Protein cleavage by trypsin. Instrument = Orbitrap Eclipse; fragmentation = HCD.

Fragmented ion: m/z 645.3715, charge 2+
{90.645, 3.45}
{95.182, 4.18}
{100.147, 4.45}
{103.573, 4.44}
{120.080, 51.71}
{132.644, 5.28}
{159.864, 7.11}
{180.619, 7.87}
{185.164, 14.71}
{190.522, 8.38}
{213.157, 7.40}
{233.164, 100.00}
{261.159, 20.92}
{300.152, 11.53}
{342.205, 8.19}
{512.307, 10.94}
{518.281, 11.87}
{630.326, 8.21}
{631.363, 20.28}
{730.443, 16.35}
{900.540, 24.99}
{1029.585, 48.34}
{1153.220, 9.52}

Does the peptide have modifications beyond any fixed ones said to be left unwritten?
No, none.

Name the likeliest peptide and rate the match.
FIEGLVLEIEK (prob. 0.99)

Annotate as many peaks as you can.
| m/z | ion |
|---|---|
| 120.080 | F immonium |
| 185.164 | int. LV-CO |
| 213.157 | int. LV |
| 233.164 | a2 |
| 261.159 | b2 |
| 518.281 | y4 |
| 631.363 | y5 |
| 730.443 | y6 |
| 900.540 | y8 |
| 1029.585 | y9 |